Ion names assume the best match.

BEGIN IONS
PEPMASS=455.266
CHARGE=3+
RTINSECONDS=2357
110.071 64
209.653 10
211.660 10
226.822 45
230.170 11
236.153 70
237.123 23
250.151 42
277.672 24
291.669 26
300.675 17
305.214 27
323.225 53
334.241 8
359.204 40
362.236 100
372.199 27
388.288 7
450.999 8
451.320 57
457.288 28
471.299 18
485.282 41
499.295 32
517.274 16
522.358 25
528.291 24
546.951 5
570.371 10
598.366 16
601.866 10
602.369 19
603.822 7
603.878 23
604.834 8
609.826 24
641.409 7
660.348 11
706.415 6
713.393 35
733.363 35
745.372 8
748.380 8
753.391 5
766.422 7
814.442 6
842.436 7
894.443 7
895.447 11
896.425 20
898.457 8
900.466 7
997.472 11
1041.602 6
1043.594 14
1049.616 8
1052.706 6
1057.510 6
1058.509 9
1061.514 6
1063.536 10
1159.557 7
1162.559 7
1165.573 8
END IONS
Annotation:
451.32  y1
522.36  y2
766.42  y4
372.20  b3
485.28  b4
598.37  b5
713.39  b6
842.44  b7
457.29  a4
570.37  a5
814.44  a7
305.21  cleaved tag
Assignment: RSQILDEAK[+304.2071]
Confidence: secure, 99%
Mods: a TMTpro tag on K9; Monoisotopic mass: 1362.7792 Da; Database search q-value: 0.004

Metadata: The digest was prepared with trypsin. The instrument was Orbitrap Fusion Lumos.